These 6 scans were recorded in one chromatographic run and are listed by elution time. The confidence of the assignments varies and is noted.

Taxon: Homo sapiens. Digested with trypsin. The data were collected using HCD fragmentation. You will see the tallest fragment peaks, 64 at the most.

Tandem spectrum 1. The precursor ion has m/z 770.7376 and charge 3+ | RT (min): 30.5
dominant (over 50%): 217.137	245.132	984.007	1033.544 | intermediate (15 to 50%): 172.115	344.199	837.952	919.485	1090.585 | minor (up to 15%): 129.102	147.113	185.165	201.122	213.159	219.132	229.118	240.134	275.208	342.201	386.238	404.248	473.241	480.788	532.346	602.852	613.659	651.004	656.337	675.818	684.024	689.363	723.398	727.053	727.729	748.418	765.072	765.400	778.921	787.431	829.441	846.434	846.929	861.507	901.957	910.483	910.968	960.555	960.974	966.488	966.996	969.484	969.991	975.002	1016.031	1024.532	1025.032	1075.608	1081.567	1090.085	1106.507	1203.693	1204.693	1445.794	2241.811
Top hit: MLVEYTQNQKDVLSEKEKK 99%
PTMs: none
Neutral mass: 2309.191 Da
Ions assigned: y1-H2O at 129.102, y1 at 147.113, int LV-CO at 185.165, int LS at 201.122, int LV at 213.159, a2 at 217.137, int VE at 229.118, b2 at 245.132, y2 at 275.208, int LVE at 342.201, b3 at 344.199, y3-H2O at 386.238, y3 at 404.248, b4 at 473.241, y8++ at 480.788, y4 at 532.346, y16+++ at 656.337, b11++ at 675.818, y17+++ at 689.363, y12++ at 723.398, y18+++ at 727.053, y6 at 748.418, y13-NH3++ at 778.921, y13++ at 787.431, y14-NH3++ at 829.441, y14++ at 837.952, y7 at 861.507, y15-H2O++ at 910.483, y15-NH3++ at 910.968, y15++ at 919.485, y16-H2O++ at 975.002, y16++ at 984.007, y17-H2O++ at 1024.532, y17-NH3++ at 1025.032, y17++ at 1033.544, y9 at 1075.608, y18-NH3++ at 1081.567, y18++ at 1090.085, y18++ iso1 at 1090.585, y10 at 1203.693, y10 iso1 at 1204.693, y12 at 1445.794

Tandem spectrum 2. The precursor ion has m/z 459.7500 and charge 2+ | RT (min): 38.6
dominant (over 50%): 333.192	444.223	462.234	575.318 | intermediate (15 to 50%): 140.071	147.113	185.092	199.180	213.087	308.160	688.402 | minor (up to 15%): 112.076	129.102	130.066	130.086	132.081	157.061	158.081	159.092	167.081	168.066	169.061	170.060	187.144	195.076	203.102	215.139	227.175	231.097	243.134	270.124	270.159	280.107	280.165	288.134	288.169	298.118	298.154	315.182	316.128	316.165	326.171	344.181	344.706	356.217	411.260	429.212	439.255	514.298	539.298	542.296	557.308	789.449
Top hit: ETLIEWK 99%
PTMs: none
Neutral mass: 917.485 Da
Ions assigned: y1-H2O at 129.102, y1-NH3 at 130.086, y1 at 147.113, imm W at 159.092, int TL-CO at 187.144, int LI-CO at 199.180, a2 at 203.102, b2-H2O at 213.087, int TL at 215.139, int LI at 227.175, b2 at 231.097, int IE at 243.134, int EW-CO at 288.134, int EW-H2O at 298.118, y2-H2O at 315.182, int EW at 316.128, y2-NH3 at 316.165, b3-H2O at 326.171, y2 at 333.192, b3 at 344.181, y5++ at 344.706, int LIE at 356.217, int IEW at 429.212, b4-H2O at 439.255, y3-H2O at 444.223, y3 at 462.234, int LIEW at 542.296, y4-H2O at 557.308, y4 at 575.318, y5 at 688.402, y6 at 789.449

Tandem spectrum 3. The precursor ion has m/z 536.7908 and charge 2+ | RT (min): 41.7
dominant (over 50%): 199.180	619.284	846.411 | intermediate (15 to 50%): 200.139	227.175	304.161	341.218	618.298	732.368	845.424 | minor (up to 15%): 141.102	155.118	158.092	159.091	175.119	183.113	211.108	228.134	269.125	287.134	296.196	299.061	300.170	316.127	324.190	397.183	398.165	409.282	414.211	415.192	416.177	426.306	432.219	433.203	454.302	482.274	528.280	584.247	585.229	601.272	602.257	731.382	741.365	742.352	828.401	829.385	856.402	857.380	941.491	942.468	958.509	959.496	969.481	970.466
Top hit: LLNIWQ[Deamidated]ER 99%
PTMs: deamidation on Q6
Neutral mass: 1071.567 Da
Ions assigned: y1-NH3 at 158.092, imm W at 159.091, y1 at 175.119, a2 at 199.180, int LN-CO at 200.139, b2 at 227.175, int LN at 228.134, y2-NH3 at 287.134, int IW at 300.170, y2 at 304.161, int WQ[Deamidated] at 316.127, b3-NH3 at 324.190, b3 at 341.218, int NIW at 414.211, y3-H2O at 415.192, y3-NH3 at 416.177, a4 at 426.306, y3 at 433.203, b4 at 454.302, p-NH3++ at 528.280, y4-H2O at 601.272, y4-NH3 at 602.257, y4 at 619.284, y5 at 732.368, y6-H2O at 828.401, y6-NH3 at 829.385, y6 at 846.411, y7-H2O at 941.491, y7-NH3 at 942.468, y7 at 959.496

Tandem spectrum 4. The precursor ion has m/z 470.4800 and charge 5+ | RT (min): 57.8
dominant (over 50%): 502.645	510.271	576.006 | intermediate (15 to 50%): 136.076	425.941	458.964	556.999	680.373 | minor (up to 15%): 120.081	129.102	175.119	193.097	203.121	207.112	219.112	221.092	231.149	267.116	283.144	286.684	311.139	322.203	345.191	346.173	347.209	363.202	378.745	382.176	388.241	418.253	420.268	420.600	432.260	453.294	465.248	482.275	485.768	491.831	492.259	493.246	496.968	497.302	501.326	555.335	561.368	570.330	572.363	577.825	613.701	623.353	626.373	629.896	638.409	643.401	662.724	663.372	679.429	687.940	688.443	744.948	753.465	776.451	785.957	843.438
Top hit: KAYFLGYMVHRLLLAALGRR 90%
PTMs: none
Neutral mass: 2347.364 Da
Ions assigned: imm F at 120.081, imm Y at 136.076, y1 at 175.119, int GY-CO at 193.097, int GY at 221.092, int YF-CO at 283.144, y5++ at 286.684, int YF at 311.139, y6++ at 322.203, b3-H2O at 345.191, b3-NH3 at 346.173, b3 at 363.202, y7++ at 378.745, int AYF at 382.176, y3 at 388.241, y11+++ at 425.941, y12+++ at 458.964, a4 at 482.275, y9++ at 491.831, b4-H2O at 492.259, b4-NH3 at 493.246, y4 at 501.326, y13+++ at 502.645, b4 at 510.271, y5-NH3 at 555.335, y14+++ at 556.999, y10-NH3++ at 561.368, y5 at 572.363, y15+++ at 576.006, y16+++ at 613.701, b5 at 623.353, y6-NH3 at 626.373, y11-NH3++ at 629.896, y11++ at 638.409, y6 at 643.401, y17+++ at 662.724, y12-NH3++ at 679.429, b6 at 680.373, y12++ at 687.940, y12++ iso1 at 688.443, y13-NH3++ at 744.948, y13++ at 753.465, b7 at 843.438

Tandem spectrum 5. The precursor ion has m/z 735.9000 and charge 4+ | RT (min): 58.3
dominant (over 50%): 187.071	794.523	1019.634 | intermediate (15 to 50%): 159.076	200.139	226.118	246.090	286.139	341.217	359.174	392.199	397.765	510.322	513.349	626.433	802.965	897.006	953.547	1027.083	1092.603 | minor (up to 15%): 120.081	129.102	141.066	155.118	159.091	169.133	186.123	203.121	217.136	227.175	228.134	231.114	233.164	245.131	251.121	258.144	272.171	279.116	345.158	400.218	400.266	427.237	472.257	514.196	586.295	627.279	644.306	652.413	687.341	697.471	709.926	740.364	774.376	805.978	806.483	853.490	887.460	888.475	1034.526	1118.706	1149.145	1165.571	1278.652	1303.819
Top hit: GEVMNLLMFLSTWDGKVPQPAILKPR 99%
PTMs: none
Neutral mass: 2939.571 Da
Ions assigned: imm F at 120.081, a2 at 159.076, imm W at 159.091, int GK at 186.123, b2 at 187.071, int NL-CO at 200.139, int VM-CO at 203.121, int LM-CO at 217.136, int PQ at 226.118, int LL at 227.175, int NL at 228.134, int VM at 231.114, y6+++ at 233.164, int LM at 245.131, int MN at 246.090, int MF-CO at 251.121, a3 at 258.144, y2 at 272.171, int MF at 279.116, b3 at 286.139, int NLL at 341.217, int VMN at 345.158, int MNL at 359.174, int LMF at 392.199, y7++ at 397.765, int DGKV at 400.218, y3 at 400.266, int MNLL at 472.257, y9++ at 510.322, y4 at 513.349, b5-NH3 at 514.196, y5 at 626.433, b6-NH3 at 627.279, b6 at 644.306, y12++ at 652.413, y6 at 697.471, y13++ at 709.926, b7-NH3 at 740.364, y7 at 794.523, y14++ at 802.965, y15++ at 853.490, y16++ at 897.006, y17++ at 953.547, y9 at 1019.634, y18++ at 1027.083, y19++ at 1092.603, y10 at 1118.706, y20++ at 1149.145, y12 at 1303.819

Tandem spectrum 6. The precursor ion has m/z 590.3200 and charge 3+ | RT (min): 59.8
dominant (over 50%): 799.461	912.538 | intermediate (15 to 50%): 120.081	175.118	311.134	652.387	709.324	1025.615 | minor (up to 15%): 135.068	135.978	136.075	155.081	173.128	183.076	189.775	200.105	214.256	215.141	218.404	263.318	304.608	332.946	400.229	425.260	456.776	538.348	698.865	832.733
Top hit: QAQENATLLFNIHLR via the M+1 peak 80%; alternatively QAQEN[Deamidated]ATLLFNIHLR 5%
Deamidation and a 13C precursor both add about 1 Da.
Neutral mass: 1767.938 Da (M+1 peak)
Ions assigned (top candidate): imm F at 120.081, y1 at 175.118, b2-NH3 at 183.076, b2 at 200.105, b3-NH3 at 311.134, y6++ at 400.229, y3 at 425.260, y7++ at 456.776, y4 at 538.348, y5 at 652.387, y6 at 799.461, y7 at 912.538, y8 at 1025.615